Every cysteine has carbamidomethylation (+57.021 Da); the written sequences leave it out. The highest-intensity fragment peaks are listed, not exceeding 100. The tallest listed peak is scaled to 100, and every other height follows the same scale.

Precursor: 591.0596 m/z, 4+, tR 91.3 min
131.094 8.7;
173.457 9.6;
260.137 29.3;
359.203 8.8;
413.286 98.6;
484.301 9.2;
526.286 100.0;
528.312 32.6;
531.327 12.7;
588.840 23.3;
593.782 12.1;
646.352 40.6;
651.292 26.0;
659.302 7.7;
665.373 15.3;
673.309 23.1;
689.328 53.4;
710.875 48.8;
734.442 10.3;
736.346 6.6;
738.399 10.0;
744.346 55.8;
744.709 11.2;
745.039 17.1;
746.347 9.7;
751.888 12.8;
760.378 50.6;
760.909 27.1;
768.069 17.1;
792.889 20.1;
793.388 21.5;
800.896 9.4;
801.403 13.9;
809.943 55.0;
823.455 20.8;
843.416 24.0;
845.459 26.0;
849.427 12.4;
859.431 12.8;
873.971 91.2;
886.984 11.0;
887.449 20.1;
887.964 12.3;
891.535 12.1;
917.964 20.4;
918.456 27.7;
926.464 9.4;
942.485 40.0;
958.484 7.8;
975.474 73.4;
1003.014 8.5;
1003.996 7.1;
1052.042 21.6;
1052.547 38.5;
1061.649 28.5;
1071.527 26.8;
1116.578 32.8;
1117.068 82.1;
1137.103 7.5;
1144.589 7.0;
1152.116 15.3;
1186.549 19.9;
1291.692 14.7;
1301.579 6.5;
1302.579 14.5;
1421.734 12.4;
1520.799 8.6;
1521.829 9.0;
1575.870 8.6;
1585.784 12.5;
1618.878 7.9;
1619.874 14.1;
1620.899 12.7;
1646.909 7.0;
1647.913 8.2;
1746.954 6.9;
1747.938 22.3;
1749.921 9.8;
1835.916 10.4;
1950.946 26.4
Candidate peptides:
1) LKPGDHILAVDDEVVAGCPVEK (0.99)
PTMs: only the fixed ones; Error: +2.0 ppm; Explained intensity: 66%; Precursor neutral mass: 2360.209 Da; Order taken from the database: L1-G4, A9-V10, C18-P19
Assigned peaks:
689.328  y6
859.431  y8
131.094  z1
260.137  z2
359.203  z3
673.309  z6
744.346  z7
843.416  z8
942.485  z9
1071.527  z10
1186.549  z11
593.782  z11^2
1301.579  z12
651.292  z12^2
736.346  z14^2
792.889  z15^2
849.427  z16^2
917.964  z17^2
975.474  z18^2
413.286  c4
528.312  c5
665.373  c6
891.535  c8
1061.649  c10
531.327  c10^2
588.840  c11^2
1291.692  c12
646.352  c12^2
710.875  c13^2
1618.878  c15
809.943  c15^2
845.459  c16^2
873.971  c17^2
1052.042  c20^2
1116.578  c21^2
744.709  c21^3
1302.579  z12+1
1585.784  z15+1
1835.916  z17+1
1950.946  z18+1
745.039  c21^3 iso1
793.388  z15^2 iso1
1052.547  c20^2 iso1
1619.874  c15 iso1

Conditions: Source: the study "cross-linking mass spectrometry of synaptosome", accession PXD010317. The analysed material came from Mus musculus. Sample details: run type: fraction series; strain: C57BL/6; material: hippocampus; extract: synaptosome fraction; treatment: DSSO cross-linking; fraction: SCX fraction 17. The proteins had been digested by trypsin. These are ETD spectra acquired on LTQ Orbitrap Elite.